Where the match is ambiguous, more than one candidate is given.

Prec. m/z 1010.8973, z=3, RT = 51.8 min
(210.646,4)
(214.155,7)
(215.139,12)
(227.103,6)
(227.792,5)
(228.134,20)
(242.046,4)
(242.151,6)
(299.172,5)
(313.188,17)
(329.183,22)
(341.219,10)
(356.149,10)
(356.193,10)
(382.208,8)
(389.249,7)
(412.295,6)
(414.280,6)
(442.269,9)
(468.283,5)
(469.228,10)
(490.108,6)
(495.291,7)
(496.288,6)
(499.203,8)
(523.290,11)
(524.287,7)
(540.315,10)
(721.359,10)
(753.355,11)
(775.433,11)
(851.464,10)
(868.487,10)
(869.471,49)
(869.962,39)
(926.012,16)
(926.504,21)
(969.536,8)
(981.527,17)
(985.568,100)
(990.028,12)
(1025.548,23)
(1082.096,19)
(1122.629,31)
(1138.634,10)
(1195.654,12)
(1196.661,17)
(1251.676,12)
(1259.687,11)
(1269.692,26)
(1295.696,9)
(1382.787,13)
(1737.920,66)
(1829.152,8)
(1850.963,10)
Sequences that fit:
  TLNLAQNLLAQLPEELFHPLGSLETLR, 0.99
Error: +5.0 ppm; Bonds covered: 17 of 26; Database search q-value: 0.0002; Order not shown by the fragments: T1-L2, P13-E15, P19-L20, G21-E24, T25-R27
Peak identities: 214.155 internal QL-CO; 215.139 b2; 227.103 internal PE; 228.134 internal LN; 242.151 internal QL; 299.172 internal NLA; 313.188 internal LAQ; 329.183 b3; 341.219 internal LNL; 356.193 internal QNL; 389.249 y3; 442.269 b4; 468.283 internal PLGSL; 469.228 internal LPEE; 495.291 b5-H2O; 753.355 internal PEELFH; 775.433 y7; 851.464 b8-NH3; 868.487 b8; 869.471 y15++; 926.012 y16++; 981.527 y17-NH3++; 985.568 y9; 990.028 y17++; 1025.548 y18++; 1082.096 y19++; 1122.629 y10; 1138.634 y20++; 1195.654 y21++; 1251.676 y11-H2O; 1259.687 y22++; 1269.692 y11; 1382.787 y12; 1737.920 y15

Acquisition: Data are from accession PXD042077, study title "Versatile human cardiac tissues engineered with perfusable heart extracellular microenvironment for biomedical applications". The sample was obtained from Sus scrofa domesticus. Sample details: material: decellularized heart extracellular matrix hydrogel. Cleavage enzyme: trypsin. Acquired on Q Exactive HF with HCD.